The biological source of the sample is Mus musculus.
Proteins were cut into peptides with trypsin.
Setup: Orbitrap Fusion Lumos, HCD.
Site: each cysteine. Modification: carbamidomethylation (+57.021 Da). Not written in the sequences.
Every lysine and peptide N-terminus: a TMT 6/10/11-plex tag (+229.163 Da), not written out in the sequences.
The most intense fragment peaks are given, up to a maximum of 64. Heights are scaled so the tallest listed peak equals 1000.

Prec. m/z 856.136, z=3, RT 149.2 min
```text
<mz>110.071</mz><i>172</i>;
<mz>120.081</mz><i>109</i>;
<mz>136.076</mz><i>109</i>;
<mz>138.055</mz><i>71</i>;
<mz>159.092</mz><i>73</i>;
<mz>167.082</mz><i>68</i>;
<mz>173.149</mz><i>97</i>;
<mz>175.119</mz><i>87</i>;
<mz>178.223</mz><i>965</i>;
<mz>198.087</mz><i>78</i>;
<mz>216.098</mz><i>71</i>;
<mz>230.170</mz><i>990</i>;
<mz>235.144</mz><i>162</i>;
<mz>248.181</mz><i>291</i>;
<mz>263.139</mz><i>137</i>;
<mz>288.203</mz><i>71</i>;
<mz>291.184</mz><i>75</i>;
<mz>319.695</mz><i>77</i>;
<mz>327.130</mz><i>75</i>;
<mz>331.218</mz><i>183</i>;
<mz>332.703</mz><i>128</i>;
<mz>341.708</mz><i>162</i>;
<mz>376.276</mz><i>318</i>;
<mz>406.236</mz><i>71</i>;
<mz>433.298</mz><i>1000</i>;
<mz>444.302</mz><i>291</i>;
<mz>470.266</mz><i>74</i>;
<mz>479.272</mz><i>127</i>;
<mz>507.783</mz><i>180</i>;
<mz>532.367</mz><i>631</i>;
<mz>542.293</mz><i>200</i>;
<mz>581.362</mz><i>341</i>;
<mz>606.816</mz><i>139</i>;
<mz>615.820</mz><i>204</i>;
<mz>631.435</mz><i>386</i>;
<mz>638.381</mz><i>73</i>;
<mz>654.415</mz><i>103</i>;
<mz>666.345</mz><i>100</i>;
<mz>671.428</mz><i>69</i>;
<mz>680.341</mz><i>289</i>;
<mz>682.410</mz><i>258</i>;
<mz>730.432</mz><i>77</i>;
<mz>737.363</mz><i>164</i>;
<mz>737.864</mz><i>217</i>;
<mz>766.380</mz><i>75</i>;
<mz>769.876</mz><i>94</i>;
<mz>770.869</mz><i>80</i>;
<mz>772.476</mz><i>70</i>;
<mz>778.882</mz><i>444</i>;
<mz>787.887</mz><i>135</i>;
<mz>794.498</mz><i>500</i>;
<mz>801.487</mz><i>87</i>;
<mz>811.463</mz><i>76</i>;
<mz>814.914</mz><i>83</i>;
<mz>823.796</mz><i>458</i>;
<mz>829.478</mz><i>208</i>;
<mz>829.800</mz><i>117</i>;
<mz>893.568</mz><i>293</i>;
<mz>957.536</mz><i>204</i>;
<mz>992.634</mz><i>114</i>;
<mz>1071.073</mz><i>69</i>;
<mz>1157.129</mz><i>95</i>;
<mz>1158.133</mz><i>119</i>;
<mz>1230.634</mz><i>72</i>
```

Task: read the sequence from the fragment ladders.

Precursor record: m/z 856.136 | charge 3+ | neutral mass 2565.386 Da.

We read the y series from the C-terminus, starting from water plus a proton (19.018):
y1 376.276: +357.258 = K(+229.16)
y2 433.298: +57.022 = G
y3 532.367: +99.069 = V
y4 631.435: +99.068 = V
y5 794.498: +163.063 = Y
y6 893.568: +99.070 = V
y7 992.634: +99.066 = V
What is left from the last y ion to MH+: 1573.76 = a gap that this step does not resolve

Reading from the N-terminal end, the b series starts at a proton (1.007):
b1 331.218: +330.211 = T with the terminal +229.16
b2 444.302: +113.084 = L/I
b3 581.362: +137.060 = H
b4 682.410: +101.048 = T
b5 829.478: +147.068 = F
b6 957.536: +128.058 = Q
b? 1230.634: +273.098 = a mass that would fit C(+57.02) + L/I, or S + W

Across the two ladders, b 1230.634 to the complement of y 992.634: 344.13 = a gap that this step does not resolve

These steps get as far as TLHTFQ{273.098}{344.13}VVYVVGK, leaving the gaps open. Leu and Ile weigh the same, so both are written L.

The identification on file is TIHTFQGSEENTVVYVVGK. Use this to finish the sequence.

Gap 273.098 -> GSE (273.096)
Gap 344.13 -> ENT (344.133)
Whole peptide: calculated 2565.384 Da, measured 2565.386.

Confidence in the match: confident
Ions assigned: 110.071 [immonium H], 120.081 [immonium F], 136.076 [immonium Y], 198.087 [internal-NT-18], 216.098 [internal-NT], 230.170 [intact tag], 235.144 [internal-VY-28], 263.139 [internal-VY], 291.184 [b3^2+], 331.218 [b1], 332.703 [b4-18^2+], 341.708 [b4^2+], 376.276 [y1], 406.236 [b5-18^2+], 433.298 [y2], 444.302 [b2], 470.266 [b6-18^2+], 479.272 [b6^2+], 507.783 [b7^2+], 532.367 [y3], 542.293 [b8-18^2+], 581.362 [b3], 606.816 [b9-18^2+], 615.820 [b9^2+], 631.435 [y4], 654.415 [a4], 680.341 [b10^2+], 682.410 [b4], 737.363 [b11^2+], 737.864 [b11^2+ isotope], 778.882 [b12-18^2+], 787.887 [b12^2+], 794.498 [y5], 801.487 [a5], 811.463 [b5-18], 829.478 [b5], 893.568 [y6], 957.536 [b6], 992.634 [y7], 1230.634 [b9]